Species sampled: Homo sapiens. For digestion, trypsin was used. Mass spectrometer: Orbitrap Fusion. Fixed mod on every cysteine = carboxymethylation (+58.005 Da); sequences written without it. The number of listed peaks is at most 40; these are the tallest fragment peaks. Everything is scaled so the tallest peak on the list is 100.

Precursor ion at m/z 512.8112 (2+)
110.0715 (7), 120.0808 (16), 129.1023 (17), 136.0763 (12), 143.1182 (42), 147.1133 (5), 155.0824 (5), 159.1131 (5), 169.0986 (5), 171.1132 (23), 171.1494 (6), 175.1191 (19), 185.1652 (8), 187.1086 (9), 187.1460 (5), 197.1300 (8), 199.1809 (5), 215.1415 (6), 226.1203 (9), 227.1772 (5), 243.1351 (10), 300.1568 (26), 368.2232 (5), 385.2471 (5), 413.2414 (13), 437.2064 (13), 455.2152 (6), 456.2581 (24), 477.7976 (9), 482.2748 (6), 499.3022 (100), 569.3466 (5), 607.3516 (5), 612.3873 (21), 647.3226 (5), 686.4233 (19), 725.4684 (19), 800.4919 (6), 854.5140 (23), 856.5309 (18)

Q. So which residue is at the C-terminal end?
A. Arginine, R.

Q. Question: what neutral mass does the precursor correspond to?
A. Take the m/z, subtract 1.00728, multiply what remains by 2, and you get 1023.608 Da.

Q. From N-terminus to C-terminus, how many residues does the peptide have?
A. Its length is 9 residues.

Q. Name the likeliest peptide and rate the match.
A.
* GIELIPQVR, probability 99%

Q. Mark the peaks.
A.
143.1182 → a2
171.1132 → b2
175.1191 → y1
199.1809 → int(LI-28)
215.1415 → int(IE-28)
226.1203 → int(PQ)
227.1772 → int(LI)
243.1351 → int(IE)
300.1568 → b3
385.2471 → a4
413.2414 → b4
482.2748 → y4-17
499.3022 → y4
612.3873 → y5
725.4684 → y6
854.5140 → y7

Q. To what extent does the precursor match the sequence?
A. We calculate m/z 512.8111, so the error is +0.2 ppm.

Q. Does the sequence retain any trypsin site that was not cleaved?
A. Missed cleavages: none.